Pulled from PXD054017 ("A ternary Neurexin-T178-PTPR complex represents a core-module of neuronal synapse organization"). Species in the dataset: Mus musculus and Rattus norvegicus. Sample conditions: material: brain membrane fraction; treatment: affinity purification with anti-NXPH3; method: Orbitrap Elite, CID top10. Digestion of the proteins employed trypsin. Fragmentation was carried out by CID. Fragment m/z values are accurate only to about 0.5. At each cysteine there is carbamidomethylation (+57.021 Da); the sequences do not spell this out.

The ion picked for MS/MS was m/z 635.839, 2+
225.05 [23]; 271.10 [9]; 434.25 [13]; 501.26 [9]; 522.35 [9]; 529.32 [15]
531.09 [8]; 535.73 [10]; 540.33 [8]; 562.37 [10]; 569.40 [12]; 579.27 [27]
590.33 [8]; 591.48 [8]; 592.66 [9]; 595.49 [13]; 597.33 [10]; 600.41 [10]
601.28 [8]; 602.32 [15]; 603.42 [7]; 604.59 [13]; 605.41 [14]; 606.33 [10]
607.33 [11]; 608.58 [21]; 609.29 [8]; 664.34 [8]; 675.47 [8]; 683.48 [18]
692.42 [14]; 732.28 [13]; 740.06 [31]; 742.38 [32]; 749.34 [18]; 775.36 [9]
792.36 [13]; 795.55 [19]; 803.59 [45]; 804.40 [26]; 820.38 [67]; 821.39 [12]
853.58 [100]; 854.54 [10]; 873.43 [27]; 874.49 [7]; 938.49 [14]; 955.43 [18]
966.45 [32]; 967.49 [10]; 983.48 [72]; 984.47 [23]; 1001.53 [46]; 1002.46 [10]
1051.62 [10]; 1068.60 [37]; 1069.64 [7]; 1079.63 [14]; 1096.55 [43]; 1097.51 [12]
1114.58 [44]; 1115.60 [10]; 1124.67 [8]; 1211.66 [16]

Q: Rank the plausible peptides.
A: RIQMYGAYLR
P(correct): 0.99

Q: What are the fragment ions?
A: 983.48 [b8], 820.38 [b7], 1001.53 [y8], 1114.58 [y9], 1096.55 [b9], 966.45 [b8-NH3], 742.38 [y6], 873.43 [y7], 579.27 [y5], 749.34 [b6], 955.43 [a8], 529.32 [b4], 692.42 [b5], 732.28 [b6-NH3], 434.25 [y3-NH3], 821.39 [b7 isotope], 967.49 [b8-NH3 isotope], 1115.60 [y9 isotope], 1002.46 [y8 isotope], 522.35 [y4], 501.26 [a4 or y8 2+], 675.47 [b5-NH3], 664.34 [a5], 874.49 [y7 isotope]

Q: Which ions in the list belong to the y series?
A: y4, y5, y6, y7, y8 and y9.

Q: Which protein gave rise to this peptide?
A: Seipin (Bscl2, Q9Z2E9, Mus musculus), residues 206 to 215.